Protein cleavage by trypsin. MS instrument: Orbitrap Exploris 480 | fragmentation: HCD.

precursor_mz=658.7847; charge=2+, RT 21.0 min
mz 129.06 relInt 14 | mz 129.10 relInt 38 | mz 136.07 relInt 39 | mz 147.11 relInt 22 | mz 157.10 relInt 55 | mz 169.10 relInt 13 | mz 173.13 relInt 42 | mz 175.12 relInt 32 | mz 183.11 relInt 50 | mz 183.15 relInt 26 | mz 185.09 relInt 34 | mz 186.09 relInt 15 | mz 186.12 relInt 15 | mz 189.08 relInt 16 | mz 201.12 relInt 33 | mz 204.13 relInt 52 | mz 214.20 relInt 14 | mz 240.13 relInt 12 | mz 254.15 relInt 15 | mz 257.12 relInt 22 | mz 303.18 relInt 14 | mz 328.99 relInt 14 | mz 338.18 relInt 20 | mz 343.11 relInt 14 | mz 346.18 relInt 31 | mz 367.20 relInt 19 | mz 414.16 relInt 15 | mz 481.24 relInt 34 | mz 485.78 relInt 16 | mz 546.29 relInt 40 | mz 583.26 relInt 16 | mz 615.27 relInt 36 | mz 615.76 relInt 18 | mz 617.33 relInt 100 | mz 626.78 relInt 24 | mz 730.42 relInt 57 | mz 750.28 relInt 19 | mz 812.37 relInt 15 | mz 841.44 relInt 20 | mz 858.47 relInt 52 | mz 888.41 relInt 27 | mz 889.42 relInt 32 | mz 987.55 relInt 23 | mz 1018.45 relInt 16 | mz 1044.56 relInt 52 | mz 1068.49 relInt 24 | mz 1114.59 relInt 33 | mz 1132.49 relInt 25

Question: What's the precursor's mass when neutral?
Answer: That works out to 1315.555 Da: (m/z − 1.00728) × 2.

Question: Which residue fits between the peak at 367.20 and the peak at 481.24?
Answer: The step is 114.04; asparagine (N) has residue mass 114.04 and matches it.

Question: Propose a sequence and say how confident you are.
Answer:
#1 SPNDM[Oxidation]FQNYGK 0.99

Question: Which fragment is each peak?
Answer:
ion	m/z
a2	157.10
y2	204.13
imm Y	136.07
y1-H2O	129.10
y10²⁺	615.27
b2	185.09
y4	481.24
y9	1132.49
precursor-CH4SO²⁺	626.78
y1	147.11
y3	367.20
y2-H2O	186.12
b4	414.16